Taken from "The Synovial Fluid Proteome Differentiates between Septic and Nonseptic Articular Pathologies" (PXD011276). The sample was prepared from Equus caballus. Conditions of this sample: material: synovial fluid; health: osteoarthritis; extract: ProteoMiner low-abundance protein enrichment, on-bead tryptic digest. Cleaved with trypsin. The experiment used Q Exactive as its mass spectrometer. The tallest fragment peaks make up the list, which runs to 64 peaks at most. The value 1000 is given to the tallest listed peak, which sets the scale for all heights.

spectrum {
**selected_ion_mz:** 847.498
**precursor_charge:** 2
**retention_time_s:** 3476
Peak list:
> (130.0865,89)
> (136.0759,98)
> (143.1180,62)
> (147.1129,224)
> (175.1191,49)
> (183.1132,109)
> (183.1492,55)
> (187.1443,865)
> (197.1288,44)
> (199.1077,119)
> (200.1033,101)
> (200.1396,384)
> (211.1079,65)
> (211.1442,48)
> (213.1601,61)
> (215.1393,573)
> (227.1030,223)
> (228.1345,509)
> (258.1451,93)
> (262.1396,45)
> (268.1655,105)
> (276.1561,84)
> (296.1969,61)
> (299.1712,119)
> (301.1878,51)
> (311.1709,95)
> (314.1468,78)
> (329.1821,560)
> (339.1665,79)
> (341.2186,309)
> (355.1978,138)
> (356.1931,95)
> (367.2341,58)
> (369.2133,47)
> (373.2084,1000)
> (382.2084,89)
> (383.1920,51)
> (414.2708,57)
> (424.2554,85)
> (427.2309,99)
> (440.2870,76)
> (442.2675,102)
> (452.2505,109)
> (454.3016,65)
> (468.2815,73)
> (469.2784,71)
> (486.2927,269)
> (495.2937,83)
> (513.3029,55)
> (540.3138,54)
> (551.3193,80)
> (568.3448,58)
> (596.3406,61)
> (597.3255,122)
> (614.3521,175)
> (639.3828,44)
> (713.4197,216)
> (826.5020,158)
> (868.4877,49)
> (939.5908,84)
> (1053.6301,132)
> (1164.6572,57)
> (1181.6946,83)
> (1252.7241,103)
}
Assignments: 373.2084 y3 | 187.1443 a2 | 215.1393 b2 | 329.1821 b3 | 228.1345 int. LN | 200.1396 int. LN-CO | 341.2186 int. LNL | 486.2927 y4 | 147.1129 y1 | 227.1030 int. PE | 713.4197 y6 | 614.3521 y5 | 826.5020 y7 | 355.1978 y3-H2O | 1053.6301 y9 | 597.3255 y5-NH3 | 299.1712 int. NLA | 199.1077 int. PE-CO | 1252.7241 y11 | 442.2675 b4 | 200.1033 int. AQ | 427.2309 int. NLAQ | 311.1709 b3-H2O | 356.1931 int. QNL | 258.1451 y2-H2O | 130.0865 y1-NH3 | 424.2554 b4-H2O | 276.1561 y2 | 939.5908 y8 | 1181.6946 y10 | 495.2937 b5-H2O | 314.1468 int. AQN | 440.2870 int. NLLV | 468.2815 y4-H2O | 469.2784 int. QNLL | 454.3016 int. LLVQ | 596.3406 y5-H2O | 213.1601 int. LV | 1164.6572 y10-NH3 | 414.2708 a4 | 183.1492 int. LP-CO | 513.3029 b5 | 301.1878 a3 | 868.4877 b8 | 211.1442 int. LP | 197.1288 b2-H2O
Top hit: TLNLAQNLLVQLPEK
Confidence in the match: confident, 99%
PTMs: none
Cleavages seen: 13 of 14
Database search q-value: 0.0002
Protein: Carboxypeptidase N subunit 2 (CPN2, A0A9L0SFU2)
Protein positions: 216-230
Protein's organism: Equus caballus
Measured neutral mass: 1692.981 Da